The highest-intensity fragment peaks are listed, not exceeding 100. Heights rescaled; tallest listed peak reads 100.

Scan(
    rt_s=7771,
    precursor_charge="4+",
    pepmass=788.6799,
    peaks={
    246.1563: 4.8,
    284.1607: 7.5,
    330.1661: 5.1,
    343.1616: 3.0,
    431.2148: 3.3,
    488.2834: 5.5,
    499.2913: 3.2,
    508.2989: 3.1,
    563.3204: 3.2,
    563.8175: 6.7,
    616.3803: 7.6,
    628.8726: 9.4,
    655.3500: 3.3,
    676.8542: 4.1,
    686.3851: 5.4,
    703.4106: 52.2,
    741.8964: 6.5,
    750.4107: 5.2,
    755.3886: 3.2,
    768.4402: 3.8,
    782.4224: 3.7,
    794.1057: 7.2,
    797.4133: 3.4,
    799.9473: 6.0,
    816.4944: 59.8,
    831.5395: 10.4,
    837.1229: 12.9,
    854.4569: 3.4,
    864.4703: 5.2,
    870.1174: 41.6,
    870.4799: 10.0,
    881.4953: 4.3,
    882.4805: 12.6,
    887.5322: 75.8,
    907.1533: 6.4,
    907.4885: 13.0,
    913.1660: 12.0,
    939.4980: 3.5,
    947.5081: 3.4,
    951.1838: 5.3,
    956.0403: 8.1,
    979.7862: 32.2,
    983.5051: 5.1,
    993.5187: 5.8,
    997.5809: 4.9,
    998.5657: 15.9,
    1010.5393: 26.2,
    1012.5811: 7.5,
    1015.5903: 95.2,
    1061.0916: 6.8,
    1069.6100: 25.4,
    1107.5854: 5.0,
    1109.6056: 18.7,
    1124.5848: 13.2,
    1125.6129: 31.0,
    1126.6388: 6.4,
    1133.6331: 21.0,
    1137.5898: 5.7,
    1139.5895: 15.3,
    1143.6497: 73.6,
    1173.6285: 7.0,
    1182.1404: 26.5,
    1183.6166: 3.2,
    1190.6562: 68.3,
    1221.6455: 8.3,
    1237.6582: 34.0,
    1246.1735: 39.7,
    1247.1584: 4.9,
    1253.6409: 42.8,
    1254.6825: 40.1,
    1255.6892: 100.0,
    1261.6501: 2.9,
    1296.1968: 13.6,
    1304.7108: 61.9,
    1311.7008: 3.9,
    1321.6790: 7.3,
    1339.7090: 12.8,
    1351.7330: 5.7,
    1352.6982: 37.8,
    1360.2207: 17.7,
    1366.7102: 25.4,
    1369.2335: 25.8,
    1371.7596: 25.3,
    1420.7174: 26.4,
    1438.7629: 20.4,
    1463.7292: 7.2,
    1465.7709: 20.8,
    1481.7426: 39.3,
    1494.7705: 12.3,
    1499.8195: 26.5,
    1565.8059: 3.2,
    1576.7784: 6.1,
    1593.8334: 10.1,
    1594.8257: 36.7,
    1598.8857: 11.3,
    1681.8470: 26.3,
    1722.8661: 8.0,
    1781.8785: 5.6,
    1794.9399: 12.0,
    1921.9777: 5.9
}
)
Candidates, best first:
1. ITSLEVENQNLRGVVQDLQQAISKLEAR (prob. 99%)
Modifications: none
Formula: C134H231N41O46
Explained intensity: 51%
Backbone bonds with an ion: 20 of 27
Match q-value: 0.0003
Species: Mus musculus
Neutral mass: 3150.690 Da
Marked peaks: y2 = 246.1563 | y4 = 488.2834 | y5 = 616.3803 | y6 = 703.4106 | y7 = 816.4944 | y8 = 887.5322 | y9 = 1015.5903 | y9^2+ = 508.2989 | y10 = 1143.6497 | y11^2+ = 628.8726 | y12 = 1371.7596 | y12^2+ = 686.3851 | y13 = 1499.8195 | y13^2+ = 750.4107 | y14 = 1598.8857 | y14^2+ = 799.9473 | y17^2+ = 956.0403 | y18^2+ = 1012.5811 | y19^2+ = 1069.6100 | y20^2+ = 1133.6331 | y21^2+ = 1190.6562 | y21^3+ = 794.1057 | y22^3+ = 837.1229 | y23^2+ = 1304.7108 | y24^2+ = 1369.2335 | y24^3+ = 913.1660 | y9-H2O = 997.5809 | y9-NH3 = 998.5657 | y9-H2O^2+ = 499.2913 | y10-H2O^2+ = 563.3204 | y10-NH3^2+ = 563.8175 | y13-NH3^2+ = 741.8964 | y19-NH3^2+ = 1061.0916 | y21-NH3^2+ = 1182.1404 | y22-H2O^2+ = 1246.1735 | y23-NH3^2+ = 1296.1968 | y24-H2O^2+ = 1360.2207 | b3-H2O = 284.1607 | b17-H2O^2+ = 939.4980 | b20-NH3^2+ = 1124.5848 | internal SLE = 330.1661 | internal VEN = 343.1616 | internal TSLE = 431.2148

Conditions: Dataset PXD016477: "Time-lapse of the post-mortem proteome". Sample: Mus musculus. Conditions of this sample: strain: CBB6F1; material: mandible (dentary); genotype: wild type; treatment: post-mortem at 21 °C; time: 24 h post-mortem. The proteins were cleaved with trypsin. Tandem mass spectra were obtained on Q Exactive.